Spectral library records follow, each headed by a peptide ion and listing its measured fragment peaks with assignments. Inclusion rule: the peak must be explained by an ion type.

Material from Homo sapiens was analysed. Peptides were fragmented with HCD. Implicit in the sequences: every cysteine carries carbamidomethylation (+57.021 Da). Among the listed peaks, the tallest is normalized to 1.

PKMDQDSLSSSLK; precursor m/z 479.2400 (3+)
521.296=1.000 "y5"|634.380=0.322 "y6"|129.103=0.314 "y1-H2O"|434.262=0.261 "y4"|173.129=0.230 "internal SL-CO"|244.094=0.215 "internal DQ"
721.413=0.195 "y7"|147.114=0.188 "y1"|347.232=0.151 "y3"|260.198=0.149 "y2"|226.156=0.141 "b2"|130.087=0.130 "y1-NH3"
472.226=0.127 "b4"|802.343=0.098 "b7"|201.125=0.093 "internal SL"|600.283=0.074 "b5"|503.286=0.071 "y5-H2O"|785.318=0.057 "b7-NH3"
836.441=0.055 "y8"|784.329=0.052 "b7-H2O"|175.072=0.051 "internal SS"|262.105=0.045 "internal SSS"|349.649=0.044 "b6-NH3++"|697.302=0.026 "b6-H2O"
247.076=0.026 "internal MD"|416.252=0.024 "y4-H2O"|375.189=0.024 "internal SLSS"|242.188=0.023 "y2-H2O"|698.289=0.023 "b6-NH3"
Chance of being right: 90%